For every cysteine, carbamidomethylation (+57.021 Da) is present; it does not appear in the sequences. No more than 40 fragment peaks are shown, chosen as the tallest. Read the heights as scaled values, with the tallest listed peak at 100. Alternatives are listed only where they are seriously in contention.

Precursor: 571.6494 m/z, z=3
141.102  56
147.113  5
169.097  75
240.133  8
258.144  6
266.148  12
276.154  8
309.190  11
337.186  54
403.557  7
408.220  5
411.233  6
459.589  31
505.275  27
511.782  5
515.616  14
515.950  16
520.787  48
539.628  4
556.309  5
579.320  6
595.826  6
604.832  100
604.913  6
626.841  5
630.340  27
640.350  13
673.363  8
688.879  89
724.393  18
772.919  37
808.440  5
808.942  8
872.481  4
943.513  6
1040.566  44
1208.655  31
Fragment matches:
147.113 y(1)+ +K
276.154 y(2)+ +E
630.340 y(5)+ +PKE
872.481 y(6)+ +K(gg)
943.513 y(7)+ +A
1040.566 y(8)+ +P
520.787 y(8)++
556.309 y(9)++ +A
1208.655 y(10)+ +P
604.832 y(10)++
640.350 y(11)++ +A
688.879 y(12)++ +P
724.393 y(13)++ +A
772.919 y(14)++ +P
515.616 y(14)+++
808.440 y(15)++ +A
169.097 b(2)+ +PA
266.148 b(3)+ +P
337.186 b(4)+ +A
505.275 b(6)+ +PA
673.363 b(8)+ +PA
258.144 y(2)-H2O+
511.782 y(8)-H2O++
595.826 y(10)-H2O++
141.102 a(2)+
309.190 a(4)+
240.133 int APA
411.233 int PAK(gg)
579.320 int PAPAK(gg)
515.950 y(14)+++ 13C
808.942 y(15)++ 13C
Top hit: PAPAPAPAPAK(gg)PKEEK
Confidence: 98%
Lower-ranked matches: n/a
Modified residues: a diglycine remnant of ubiquitin on K11; Formula: C77H125N21O23; Mass error: +0.4 ppm; Matched intensity: 93%; Bonds covered: 13 of 15; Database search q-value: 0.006

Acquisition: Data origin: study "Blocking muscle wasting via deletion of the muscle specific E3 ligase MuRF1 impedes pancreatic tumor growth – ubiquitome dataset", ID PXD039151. The specimen is from Mus musculus. Sample details: material: tibialis anterior muscle (pooled); extract: diGly (K-ε-GG) ubiquitin remnant peptide enrichment. Enzyme used for proteolysis: trypsin. Tandem mass spectra were obtained on Orbitrap Fusion Lumos by means of HCD fragmentation.